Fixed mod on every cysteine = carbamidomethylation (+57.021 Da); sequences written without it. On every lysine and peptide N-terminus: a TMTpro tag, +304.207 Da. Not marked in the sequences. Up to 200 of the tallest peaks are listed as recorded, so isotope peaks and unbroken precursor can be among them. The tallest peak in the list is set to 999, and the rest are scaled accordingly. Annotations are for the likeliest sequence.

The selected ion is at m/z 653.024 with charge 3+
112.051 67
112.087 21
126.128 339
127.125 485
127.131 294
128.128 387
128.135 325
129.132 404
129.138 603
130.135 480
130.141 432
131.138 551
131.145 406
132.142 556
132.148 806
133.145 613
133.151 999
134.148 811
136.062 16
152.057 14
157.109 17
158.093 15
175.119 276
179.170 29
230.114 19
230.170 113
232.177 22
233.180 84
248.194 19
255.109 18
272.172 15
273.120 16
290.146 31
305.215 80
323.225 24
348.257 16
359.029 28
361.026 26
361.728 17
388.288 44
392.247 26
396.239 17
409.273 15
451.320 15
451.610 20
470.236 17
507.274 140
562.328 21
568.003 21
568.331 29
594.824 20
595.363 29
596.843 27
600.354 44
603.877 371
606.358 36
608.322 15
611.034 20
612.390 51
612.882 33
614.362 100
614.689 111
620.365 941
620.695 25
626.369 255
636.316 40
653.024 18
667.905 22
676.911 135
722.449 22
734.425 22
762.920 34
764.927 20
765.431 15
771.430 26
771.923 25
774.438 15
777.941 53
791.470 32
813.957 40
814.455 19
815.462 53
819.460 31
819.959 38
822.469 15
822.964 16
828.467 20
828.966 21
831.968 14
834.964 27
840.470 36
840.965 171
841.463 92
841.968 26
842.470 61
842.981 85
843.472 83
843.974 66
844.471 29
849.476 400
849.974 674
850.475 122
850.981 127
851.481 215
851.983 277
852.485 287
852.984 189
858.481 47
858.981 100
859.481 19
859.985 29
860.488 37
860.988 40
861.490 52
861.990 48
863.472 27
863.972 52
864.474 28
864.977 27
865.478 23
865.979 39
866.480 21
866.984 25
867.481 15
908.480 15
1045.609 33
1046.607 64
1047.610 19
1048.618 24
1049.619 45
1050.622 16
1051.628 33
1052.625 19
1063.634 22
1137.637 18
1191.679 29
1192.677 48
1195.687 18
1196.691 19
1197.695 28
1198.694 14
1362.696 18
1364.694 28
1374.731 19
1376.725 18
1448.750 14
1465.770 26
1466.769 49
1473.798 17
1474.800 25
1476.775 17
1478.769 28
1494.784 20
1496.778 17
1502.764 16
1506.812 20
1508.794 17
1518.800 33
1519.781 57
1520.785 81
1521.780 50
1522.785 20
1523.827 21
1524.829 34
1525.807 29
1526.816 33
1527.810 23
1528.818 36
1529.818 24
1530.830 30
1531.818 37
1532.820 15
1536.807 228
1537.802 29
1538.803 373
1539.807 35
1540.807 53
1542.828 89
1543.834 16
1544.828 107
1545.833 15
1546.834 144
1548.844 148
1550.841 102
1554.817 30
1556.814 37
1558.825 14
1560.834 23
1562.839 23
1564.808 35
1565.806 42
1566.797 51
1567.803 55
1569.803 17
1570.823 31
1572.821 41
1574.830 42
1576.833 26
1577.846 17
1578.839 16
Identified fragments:
175.119	y(1) +R
290.146	y(2) +D
722.449	y(3) +K
361.728	y(3)++
1565.806	y(7)
392.247	b(1) +S
507.274	b(2) +D
636.316	b(3) +E
157.109	y(1)-H2O
158.093	y(1)-NH3
273.120	y(2)-NH3
791.470	y(4)-H3PO4
396.239	y(4)-H3PO4++
612.390	y(5)-H3PO4++
676.911	y(6)-H3PO4++
734.425	y(7)-H3PO4++
1137.637	b(5)-H3PO4
842.981	b(7)-H3PO4++
608.322	a(3)
620.365	prec-H3PO4+++
653.024	prec+++
112.087	imm(R-NH3)
305.215	cleaved tag
126.128	tag reporter
127.125	tag reporter
127.131	tag reporter
128.128	tag reporter
128.135	tag reporter
129.132	tag reporter
129.138	tag reporter
130.135	tag reporter
130.141	tag reporter
131.138	tag reporter
131.145	tag reporter
132.142	tag reporter
132.148	tag reporter
133.145	tag reporter
133.151	tag reporter
134.148	tag reporter
620.695	prec-H3PO4+++ iso1
1566.797	y(7) iso1
1567.803	y(7) iso2
Best candidate: SDEKS[Phospho]KDR
How sure: confident, 99%
Could also be: none
Modified residues: phosphorylation on S5; Elemental formula: C61[13C]21H141N16[15N]6O29P; Bond coverage: 6 of 7; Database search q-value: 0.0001; Observed mass: 1956.050 Da; Residues whose order the peaks leave open: K4-S5

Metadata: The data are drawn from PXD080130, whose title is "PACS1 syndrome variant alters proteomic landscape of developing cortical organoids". The sample was taken from Homo sapiens. Sample conditions: material: cortical organoids. Protease used: trypsin. Tandem mass spectra were obtained on Orbitrap Fusion Lumos by means of HCD fragmentation.